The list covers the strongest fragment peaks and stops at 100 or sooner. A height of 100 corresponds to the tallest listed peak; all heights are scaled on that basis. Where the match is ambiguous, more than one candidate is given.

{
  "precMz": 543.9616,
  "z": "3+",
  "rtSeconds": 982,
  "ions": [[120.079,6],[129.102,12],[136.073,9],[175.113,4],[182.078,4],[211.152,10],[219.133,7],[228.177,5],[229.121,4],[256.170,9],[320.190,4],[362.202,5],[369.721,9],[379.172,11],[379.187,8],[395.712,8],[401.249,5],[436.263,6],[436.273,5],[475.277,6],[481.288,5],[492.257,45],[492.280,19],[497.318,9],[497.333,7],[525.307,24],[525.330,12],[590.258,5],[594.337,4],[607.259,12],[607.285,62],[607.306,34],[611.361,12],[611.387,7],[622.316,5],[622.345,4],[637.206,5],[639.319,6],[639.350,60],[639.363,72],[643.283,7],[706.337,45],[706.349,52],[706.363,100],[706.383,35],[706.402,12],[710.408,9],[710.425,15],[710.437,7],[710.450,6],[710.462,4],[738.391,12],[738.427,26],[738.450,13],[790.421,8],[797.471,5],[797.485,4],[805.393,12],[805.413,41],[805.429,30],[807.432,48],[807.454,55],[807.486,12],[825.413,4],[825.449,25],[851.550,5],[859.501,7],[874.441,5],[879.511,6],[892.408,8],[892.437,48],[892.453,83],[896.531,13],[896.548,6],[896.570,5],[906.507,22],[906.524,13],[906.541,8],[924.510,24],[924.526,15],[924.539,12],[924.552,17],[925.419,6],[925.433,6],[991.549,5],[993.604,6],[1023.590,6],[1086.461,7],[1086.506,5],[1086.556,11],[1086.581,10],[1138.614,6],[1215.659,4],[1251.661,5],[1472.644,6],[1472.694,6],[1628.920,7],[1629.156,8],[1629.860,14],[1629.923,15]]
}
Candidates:
* RVPTANVSVVDLTCR, probability 0.99
Formula: C68H120N22O22S; Calculated mass: 1628.8668 Da; Mass error: -2.4 ppm; Share of listed intensity explained: 43%; Bond coverage: 11 of 14; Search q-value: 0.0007; Source protein: Glyceraldehyde-3-phosphate dehydrogenase (GAPDH, P04406); Protein positions: 234-248; Species: Homo sapiens; Neutral mass: 1628.863 Da; Residues whose order the peaks leave open: R1-V2, T4-A5, T13-C14
Explained peaks:
- 175.113: y1
- 379.172: y3
- 492.257: y4
- 607.285: y5
- 706.349: y6
- 805.429: y7
- 892.453: y8
- 991.549: y9
- 639.319: y12^2
- 256.170: b2
- 525.307: b5
- 639.363: b6
- 320.190: b6^2
- 738.427: b7
- 369.721: b7^2
- 825.449: b8
- 924.526: b9
- 1023.590: b10
- 1138.614: b11
- 1251.661: b12
- 590.258: y5-17
- 874.441: y8-18
- 120.079: b2-17^2
- 436.263: b4-18
- 219.133: b4-17^2
- 622.345: b6-17
- 807.454: b8-18
- 906.524: b9-18
- 228.177: a2
- 497.318: a5
- 611.361: a6
- 710.425: a7
- 896.531: a9
- 1629.860: precursor

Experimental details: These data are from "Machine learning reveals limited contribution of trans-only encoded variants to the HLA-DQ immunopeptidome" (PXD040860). Organism: Homo sapiens. Recorded for this sample: run type: fraction series; strain: IHW09060; material: HLA-homozygous B lymphoblastoid cells; medium: RPMI with 15% fetal bovine serum and sodium pyruvate; extract: HLA-DQ-bound peptides (SPVL3 antibody affinity eluate); fraction: RP-HPLC fraction 21. The peptides were measured without protease digestion. Mass spectrometer: TripleTOF 5600.